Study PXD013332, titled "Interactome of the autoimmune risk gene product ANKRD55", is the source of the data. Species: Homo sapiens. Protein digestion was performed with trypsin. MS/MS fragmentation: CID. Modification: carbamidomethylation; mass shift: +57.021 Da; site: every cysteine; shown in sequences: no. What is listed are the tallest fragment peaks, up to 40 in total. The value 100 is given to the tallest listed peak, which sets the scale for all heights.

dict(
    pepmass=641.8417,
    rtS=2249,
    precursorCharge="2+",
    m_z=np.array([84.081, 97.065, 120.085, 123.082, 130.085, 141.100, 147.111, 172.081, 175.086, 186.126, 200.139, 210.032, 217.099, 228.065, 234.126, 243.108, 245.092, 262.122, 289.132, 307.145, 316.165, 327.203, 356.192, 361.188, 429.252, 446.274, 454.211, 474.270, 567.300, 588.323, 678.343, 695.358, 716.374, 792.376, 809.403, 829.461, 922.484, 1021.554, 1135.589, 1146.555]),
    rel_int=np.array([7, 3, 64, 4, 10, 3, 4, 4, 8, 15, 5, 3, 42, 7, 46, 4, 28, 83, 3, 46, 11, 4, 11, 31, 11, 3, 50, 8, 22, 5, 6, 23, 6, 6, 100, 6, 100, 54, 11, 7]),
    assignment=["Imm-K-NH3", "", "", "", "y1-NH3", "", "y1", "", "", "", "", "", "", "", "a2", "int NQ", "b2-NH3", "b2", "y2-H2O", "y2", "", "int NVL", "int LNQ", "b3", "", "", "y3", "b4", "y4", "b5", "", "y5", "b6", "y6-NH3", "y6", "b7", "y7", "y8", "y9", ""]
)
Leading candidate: FNVLNQIFCK
Chance of being right: 99%
Next best: -
Modified residues: only the fixed ones
Chemical formula: C59H91N15O15S
Calculated mass: 1281.6540 Da
Matched intensity: 77%
Bond coverage: 9 of 9
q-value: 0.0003
Source protein: Ankyrin repeat domain-containing protein 55 (ANKRD55, Q3KP44)
Protein positions: 343-352
Observed mass: 1281.669 Da